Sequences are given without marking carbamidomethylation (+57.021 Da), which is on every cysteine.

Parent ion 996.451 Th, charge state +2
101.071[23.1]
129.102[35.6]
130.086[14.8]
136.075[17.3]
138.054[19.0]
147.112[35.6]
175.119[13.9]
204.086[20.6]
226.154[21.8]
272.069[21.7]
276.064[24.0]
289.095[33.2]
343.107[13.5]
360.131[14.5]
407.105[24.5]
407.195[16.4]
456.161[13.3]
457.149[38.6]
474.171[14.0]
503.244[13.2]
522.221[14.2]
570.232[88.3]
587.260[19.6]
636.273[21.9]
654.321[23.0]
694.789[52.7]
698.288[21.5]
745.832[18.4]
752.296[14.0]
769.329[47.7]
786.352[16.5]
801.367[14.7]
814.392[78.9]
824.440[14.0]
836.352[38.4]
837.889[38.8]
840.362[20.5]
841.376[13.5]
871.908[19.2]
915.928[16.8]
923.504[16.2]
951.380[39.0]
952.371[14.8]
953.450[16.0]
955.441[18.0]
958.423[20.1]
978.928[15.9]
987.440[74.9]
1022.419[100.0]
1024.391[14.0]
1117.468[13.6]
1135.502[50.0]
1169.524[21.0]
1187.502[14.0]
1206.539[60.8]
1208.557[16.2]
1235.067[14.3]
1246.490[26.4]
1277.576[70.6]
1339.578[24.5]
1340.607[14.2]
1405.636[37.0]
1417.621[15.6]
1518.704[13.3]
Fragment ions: 101.07 is a1; 272.07 is b2-NH3; 289.10 is b2; 343.11 is b3-NH3; 360.13 is b3; 456.16 is b4-H2O; 457.15 is b4-NH3; 474.17 is b4; 570.23 is b5-NH3; 587.26 is b5; 636.27 is y5; 698.29 is b6-NH3; 769.33 is b7-NH3; 786.35 is b7; 836.35 is y7; 840.36 is b8-NH3; 951.38 is y8; 953.45 is b9-NH3; 958.42 is y9-CH4SO; 987.44 is precursor-H2O^2; 1022.42 is y9; 1135.50 is y10; 1206.54 is y11; 1277.58 is y12; 1339.58 is b13-NH3; 1405.64 is y13; 1518.70 is y14
Peptide: QCANLQAAIADAEQRGEM[Oxidation] (prob. 99%)
Modifications: oxidation on M18
Monoisotopic mass: 1990.8837 Da
Share of listed intensity explained: 55%
Bonds covered: 11 of 17
Neutral mass: 1990.887 Da
Stretches of unproven order: Q1-C2, A12-E13, Q14-M18

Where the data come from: The sample comes from Homo sapiens. Experimental condition: material: primary fallopian tube epithelial cells. Peptides were fragmented with HCD.